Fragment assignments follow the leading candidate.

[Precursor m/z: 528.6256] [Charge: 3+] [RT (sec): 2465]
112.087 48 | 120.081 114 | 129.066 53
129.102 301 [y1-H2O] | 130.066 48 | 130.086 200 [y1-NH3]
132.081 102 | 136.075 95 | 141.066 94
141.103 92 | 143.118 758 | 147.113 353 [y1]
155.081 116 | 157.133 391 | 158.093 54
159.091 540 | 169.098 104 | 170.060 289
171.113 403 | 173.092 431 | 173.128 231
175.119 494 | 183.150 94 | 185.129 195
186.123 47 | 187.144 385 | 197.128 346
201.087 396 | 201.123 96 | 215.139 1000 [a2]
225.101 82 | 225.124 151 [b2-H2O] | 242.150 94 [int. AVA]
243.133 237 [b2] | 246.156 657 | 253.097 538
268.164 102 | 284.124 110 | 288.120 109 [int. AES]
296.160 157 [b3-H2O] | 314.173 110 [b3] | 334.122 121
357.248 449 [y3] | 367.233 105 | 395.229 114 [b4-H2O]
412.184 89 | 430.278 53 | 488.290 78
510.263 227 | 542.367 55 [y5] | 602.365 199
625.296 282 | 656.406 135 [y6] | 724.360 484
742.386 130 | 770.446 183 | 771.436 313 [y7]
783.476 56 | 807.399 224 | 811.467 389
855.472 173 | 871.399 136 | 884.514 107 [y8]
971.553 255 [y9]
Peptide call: ELAVAESLDNGKPIK (secure, 99%)
Mods: none
Chemical formula: C69H118N18O24
Calculated monoisotopic mass: 1582.8566 Da
Mass error: -1.1 ppm
Matched intensity: 28%
Protein: Aldehyde dehydrogenase family protein (NMQ05_07535, A0ACD4BA85)
Protein positions: 100-114
Order not fixed by the main ion series: E1-L2, V4-E6, G11-K12, P13-I14

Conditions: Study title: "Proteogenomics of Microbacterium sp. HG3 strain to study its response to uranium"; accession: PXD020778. Sample source (organism): Microbacterium sp. Cleaved with trypsin. Measurements were performed with Q Exactive HF as the instrument.